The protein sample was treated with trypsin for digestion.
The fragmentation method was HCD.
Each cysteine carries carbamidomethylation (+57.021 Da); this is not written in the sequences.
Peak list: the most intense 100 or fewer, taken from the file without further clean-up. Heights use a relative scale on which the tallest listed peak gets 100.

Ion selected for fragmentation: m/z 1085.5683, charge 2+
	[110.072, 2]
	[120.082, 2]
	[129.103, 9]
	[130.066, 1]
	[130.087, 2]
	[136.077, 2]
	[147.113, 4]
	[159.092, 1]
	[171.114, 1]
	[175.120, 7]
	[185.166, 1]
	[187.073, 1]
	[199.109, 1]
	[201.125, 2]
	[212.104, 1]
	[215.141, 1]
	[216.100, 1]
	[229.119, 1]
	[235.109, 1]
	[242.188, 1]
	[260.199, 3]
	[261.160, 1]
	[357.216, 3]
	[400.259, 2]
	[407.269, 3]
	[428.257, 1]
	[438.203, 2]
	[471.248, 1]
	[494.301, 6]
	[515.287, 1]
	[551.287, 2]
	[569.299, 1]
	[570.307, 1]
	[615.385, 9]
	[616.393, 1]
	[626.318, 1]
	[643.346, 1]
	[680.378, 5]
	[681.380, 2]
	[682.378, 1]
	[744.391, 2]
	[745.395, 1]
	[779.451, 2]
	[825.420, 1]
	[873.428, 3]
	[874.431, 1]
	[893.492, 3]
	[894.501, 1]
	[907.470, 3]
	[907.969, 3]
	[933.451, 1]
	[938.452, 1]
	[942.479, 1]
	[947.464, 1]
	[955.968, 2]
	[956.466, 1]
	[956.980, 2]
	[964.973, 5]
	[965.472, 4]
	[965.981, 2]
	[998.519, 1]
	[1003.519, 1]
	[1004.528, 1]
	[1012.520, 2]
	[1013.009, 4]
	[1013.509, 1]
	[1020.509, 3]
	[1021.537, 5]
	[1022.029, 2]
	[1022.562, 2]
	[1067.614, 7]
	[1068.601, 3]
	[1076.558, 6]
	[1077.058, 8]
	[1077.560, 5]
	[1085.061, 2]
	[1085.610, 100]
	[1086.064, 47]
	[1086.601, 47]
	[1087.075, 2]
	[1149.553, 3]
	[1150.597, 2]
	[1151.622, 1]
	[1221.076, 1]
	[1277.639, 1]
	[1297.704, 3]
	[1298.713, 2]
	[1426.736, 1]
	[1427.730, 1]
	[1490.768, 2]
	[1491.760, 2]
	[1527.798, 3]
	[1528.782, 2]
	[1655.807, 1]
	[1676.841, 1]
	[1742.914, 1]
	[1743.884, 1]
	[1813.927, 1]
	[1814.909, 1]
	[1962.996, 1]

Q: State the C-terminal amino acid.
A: Lysine (K).

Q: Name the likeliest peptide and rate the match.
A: KIDASQTEFEKNVWSFLK (99%)

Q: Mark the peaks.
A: 129.103 = y1-H2O, 1077.058 = precursor-H2O^2+ 13C, 494.301 = y4, 1076.558 = precursor-H2O^2+, 1077.560 = precursor-H2O^2+ 13C2, 964.973 = y16^2+, 680.378 = y5, 965.472 = y16^2+ 13C, 147.113 = y1, 1013.009 = y17-NH3^2+, 407.269 = y3, 1527.798 = y12, 260.199 = y2, 1149.553 = b10, 1297.704 = y10, 907.470 = y15^2+, 907.969 = y15^2+ 13C, 357.216 = b3, 1020.509 = b9, 893.492 = y7, 1298.713 = y10 13C, 1012.520 = b17^2+, 120.082 = immonium F, 779.451 = y6, 1491.760 = b13 13C, 965.981 = y16^2+ 13C2, 955.968 = b16^2+, 130.087 = y1-NH3, 201.125 = int ID-CO, 1490.768 = b13, 744.391 = b7, 400.259 = a4, 681.380 = y5 13C, 1813.927 = y15, 643.346 = b6, 956.466 = b16^2+ 13C, 159.092 = immonium W, 894.501 = y7 13C, 947.464 = b16-NH3^2+, 1003.519 = b17-H2O^2+, 1013.509 = y17-NH3^2+ 13C, 1426.736 = y11, 1676.841 = b14, 1277.639 = b11, 242.188 = b2, 515.287 = b5, 229.119 = int ID, 1427.730 = y11 13C, 216.100 = int SQ, 235.109 = int SF, 261.160 = int FL, 682.378 = y5 13C2, 428.257 = b4, 187.073 = int DA, 745.395 = b7 13C, 626.318 = b6-NH3